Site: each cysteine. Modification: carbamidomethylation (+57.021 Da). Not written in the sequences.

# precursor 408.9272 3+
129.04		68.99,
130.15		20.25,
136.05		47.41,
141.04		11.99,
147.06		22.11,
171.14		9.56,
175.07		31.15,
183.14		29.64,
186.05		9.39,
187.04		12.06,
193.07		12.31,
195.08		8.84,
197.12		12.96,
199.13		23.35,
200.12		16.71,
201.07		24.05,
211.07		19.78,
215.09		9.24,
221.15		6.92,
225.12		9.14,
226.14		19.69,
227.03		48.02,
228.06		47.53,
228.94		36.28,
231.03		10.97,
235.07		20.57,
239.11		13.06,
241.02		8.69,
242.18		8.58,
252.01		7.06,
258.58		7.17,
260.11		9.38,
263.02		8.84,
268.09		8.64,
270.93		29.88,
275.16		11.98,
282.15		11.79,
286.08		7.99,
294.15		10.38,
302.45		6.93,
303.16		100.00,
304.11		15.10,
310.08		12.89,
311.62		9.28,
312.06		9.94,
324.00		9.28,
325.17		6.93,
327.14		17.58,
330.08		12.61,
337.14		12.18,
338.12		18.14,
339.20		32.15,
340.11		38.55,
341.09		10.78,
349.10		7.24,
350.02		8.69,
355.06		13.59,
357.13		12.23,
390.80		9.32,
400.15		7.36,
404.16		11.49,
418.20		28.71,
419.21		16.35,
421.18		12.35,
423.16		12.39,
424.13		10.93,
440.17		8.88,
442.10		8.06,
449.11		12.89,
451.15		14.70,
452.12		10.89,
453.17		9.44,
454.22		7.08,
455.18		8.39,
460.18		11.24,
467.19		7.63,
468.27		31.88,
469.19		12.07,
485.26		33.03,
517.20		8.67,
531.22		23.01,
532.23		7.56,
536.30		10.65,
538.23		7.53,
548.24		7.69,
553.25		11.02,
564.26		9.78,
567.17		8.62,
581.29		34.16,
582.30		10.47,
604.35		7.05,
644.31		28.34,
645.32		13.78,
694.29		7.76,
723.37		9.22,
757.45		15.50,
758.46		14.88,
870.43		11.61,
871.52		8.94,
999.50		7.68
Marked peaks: y1 = 175.07, y2 = 303.16, y3 = 418.20, y4 = 531.22, y5 = 644.31, y6 = 757.45, y8 = 999.50, b2 = 226.14, b3 = 355.06, b4 = 468.27, b5 = 581.29, b6 = 694.29, b7++ = 404.16, y2-NH3 = 286.08, y3-H2O = 400.15, b3-H2O = 337.14, b3-NH3 = 338.12, a3 = 327.14, b6-H2O++ or b6-NH3++ = 339.20, b4 M+1 = 469.19, y4 M+1 = 532.23, b5 M+1 = 582.30, y5 M+1 = 645.32
Peptide matches:
1) KPEIILIDKR: 0.99
PTMs: none; Calculated monoisotopic mass: 1223.7602 Da; Error: -0.3 ppm

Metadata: Biological source: Trichodesmium erythraeum IMS101. Conditions of this sample: strain: IMS101. Protease used: trypsin. Acquired on Orbitrap Fusion. Fragments were measured at unit resolution, so match them within 0.5 m/z.